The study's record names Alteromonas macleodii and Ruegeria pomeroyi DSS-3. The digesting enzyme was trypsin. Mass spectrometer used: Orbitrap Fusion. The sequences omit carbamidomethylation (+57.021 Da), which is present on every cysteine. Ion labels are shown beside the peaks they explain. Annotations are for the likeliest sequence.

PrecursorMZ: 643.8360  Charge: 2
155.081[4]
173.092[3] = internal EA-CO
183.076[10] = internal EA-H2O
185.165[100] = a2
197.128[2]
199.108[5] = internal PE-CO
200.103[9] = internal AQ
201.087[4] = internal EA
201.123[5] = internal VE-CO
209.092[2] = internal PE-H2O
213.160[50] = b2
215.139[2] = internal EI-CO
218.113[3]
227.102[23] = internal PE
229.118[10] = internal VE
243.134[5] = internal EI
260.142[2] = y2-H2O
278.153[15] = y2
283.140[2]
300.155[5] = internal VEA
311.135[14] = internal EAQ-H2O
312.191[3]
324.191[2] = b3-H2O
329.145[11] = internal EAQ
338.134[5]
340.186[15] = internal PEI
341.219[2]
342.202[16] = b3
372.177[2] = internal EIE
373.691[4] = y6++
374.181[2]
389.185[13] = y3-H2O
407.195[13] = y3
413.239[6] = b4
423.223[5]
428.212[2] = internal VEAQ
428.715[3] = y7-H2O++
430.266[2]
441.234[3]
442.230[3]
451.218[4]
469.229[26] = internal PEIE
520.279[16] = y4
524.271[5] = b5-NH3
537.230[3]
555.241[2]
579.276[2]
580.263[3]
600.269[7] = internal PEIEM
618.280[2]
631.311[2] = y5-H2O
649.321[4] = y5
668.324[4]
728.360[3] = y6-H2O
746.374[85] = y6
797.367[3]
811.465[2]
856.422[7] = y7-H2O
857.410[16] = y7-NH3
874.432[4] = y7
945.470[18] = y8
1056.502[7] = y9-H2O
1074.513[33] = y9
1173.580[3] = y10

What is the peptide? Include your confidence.
LVEAQPEIEMK (0.99)

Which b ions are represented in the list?
b2, b3 and b4.

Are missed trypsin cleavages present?
Count: 0.

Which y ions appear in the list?
y2, y3, y4, y5, y6, y7, y8, y9 and y10.